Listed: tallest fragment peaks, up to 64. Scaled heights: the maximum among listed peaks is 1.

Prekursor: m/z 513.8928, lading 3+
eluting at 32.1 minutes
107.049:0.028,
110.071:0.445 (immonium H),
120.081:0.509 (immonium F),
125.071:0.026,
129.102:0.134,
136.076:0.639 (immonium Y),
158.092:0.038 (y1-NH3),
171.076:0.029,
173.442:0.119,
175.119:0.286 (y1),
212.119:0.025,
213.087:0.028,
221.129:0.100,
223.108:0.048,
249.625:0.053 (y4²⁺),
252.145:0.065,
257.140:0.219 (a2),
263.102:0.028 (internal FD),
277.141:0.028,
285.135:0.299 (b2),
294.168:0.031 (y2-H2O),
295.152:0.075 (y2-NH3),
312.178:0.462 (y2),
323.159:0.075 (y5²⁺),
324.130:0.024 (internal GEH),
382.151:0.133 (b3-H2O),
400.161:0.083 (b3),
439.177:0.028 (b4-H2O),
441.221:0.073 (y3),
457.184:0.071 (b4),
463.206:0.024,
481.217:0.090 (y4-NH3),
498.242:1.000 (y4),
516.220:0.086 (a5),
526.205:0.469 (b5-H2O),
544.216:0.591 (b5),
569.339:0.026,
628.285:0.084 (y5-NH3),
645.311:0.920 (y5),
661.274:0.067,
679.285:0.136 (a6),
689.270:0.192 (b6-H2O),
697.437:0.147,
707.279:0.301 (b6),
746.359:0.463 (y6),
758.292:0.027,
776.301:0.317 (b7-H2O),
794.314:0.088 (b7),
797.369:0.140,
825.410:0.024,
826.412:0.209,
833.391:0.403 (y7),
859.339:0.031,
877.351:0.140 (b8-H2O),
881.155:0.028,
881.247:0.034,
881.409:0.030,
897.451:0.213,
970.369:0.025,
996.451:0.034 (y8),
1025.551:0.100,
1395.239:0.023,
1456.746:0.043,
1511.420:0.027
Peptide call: HFDGSYSTFGEHR
Chance of being right: 99%
Other candidates: nothing close
Mass error: +1.8 ppm | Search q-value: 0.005 | Protein match: Alpha-2-macroglobulin (A2M, Q7SIH1)

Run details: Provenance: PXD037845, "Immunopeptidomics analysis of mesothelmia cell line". The biological material was derived from Homo sapiens. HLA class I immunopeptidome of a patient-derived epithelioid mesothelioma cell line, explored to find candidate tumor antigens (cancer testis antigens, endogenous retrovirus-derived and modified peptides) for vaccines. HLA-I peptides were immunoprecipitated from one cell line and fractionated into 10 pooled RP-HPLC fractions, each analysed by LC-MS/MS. No protease was added before measurement. The spectra were recorded on Orbitrap Fusion.